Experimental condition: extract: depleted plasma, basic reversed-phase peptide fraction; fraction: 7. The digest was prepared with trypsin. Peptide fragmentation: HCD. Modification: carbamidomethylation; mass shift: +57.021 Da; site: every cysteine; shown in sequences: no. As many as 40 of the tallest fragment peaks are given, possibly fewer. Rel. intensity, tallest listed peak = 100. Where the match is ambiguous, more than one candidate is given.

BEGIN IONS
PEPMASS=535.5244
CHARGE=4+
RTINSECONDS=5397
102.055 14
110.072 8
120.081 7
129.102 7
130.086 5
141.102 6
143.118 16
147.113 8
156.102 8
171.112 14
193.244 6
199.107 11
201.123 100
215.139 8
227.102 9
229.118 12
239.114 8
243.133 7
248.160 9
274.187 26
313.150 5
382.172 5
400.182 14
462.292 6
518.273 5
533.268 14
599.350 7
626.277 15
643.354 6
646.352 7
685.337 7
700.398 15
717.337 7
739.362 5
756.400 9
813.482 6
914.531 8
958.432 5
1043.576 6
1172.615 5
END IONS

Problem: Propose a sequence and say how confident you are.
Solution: DIPTNSPELEETLTHTITK - 0.99

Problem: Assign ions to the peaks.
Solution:
201.123 a2
626.277 int. PTNSPE
700.398 y6
102.055 imm. E
400.182 int. PTNS
171.112 int. PT-CO
229.118 b2
199.107 int. PT
248.160 y2
756.400 y13(2+)
227.102 int. PE
239.114 int. TH
215.139 int. TL
110.072 imm. H
914.531 y8
147.113 y1
129.102 y1-H2O
243.133 int. EL
599.350 y5
1043.576 y9
462.292 y4
813.482 y7
643.354 y11(2+)
1172.615 y10
313.150 int. PTN
130.086 y1-NH3

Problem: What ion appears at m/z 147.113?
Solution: m/z 147.113 is due to y1, that is, the last residue (K), charge 1+.